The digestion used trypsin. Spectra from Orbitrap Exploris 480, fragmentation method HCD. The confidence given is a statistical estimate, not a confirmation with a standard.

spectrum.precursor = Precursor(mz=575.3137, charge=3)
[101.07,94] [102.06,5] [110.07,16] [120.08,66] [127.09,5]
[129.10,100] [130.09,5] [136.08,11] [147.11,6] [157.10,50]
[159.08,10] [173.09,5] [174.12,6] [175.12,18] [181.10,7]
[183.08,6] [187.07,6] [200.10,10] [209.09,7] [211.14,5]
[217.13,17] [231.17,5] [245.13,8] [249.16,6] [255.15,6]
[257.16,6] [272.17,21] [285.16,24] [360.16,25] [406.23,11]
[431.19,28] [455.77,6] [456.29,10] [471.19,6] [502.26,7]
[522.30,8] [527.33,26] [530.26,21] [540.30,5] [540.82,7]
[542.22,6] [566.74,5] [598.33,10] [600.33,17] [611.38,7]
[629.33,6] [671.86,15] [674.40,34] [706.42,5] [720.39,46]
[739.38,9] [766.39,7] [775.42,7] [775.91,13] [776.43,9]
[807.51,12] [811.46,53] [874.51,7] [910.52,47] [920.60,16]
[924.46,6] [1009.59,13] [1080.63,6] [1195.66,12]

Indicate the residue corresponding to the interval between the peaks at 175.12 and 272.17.
Gap of 97.05 observed, consistent with residue mass 97.05 for proline (P).

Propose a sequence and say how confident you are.
1) GVQPFDAVVHFAAIPR - 99%

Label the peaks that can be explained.
175.12 y1; 272.17 y2; 456.29 y4; 527.33 y5; 674.40 y6; 811.46 y7; 406.23 y7 2+; 910.52 y8; 455.77 y8 2+; 1009.59 y9; 1080.63 y10; 540.82 y10 2+; 1195.66 y11; 598.33 y11 2+; 671.86 y12 2+; 720.39 y13 2+; 157.10 b2; 285.16 b3; 775.42 b15 2+; 255.15 y2-NH3; 775.91 y14-NH3 2+; 129.10 a2; 257.16 a3; 159.08 int DA-CO; 187.07 int DA; 211.14 int IP; 217.13 int PF-CO; 245.13 int PF; 360.16 int PFD; 431.19 int PFDA; 530.26 int PFDAV; 101.07 immonium Q; 110.07 immonium H; 120.08 immonium F

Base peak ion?
m/z 129.10 is labelled a2, which refers to the first 2 residues (GV), charge 1+, minus CO.

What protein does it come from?
Dehydratase/oxidoreductase (RL1758, Q1MIF7, Rhizobium johnstonii), residues 73 to 88; it is shared, with other genes numbering 16.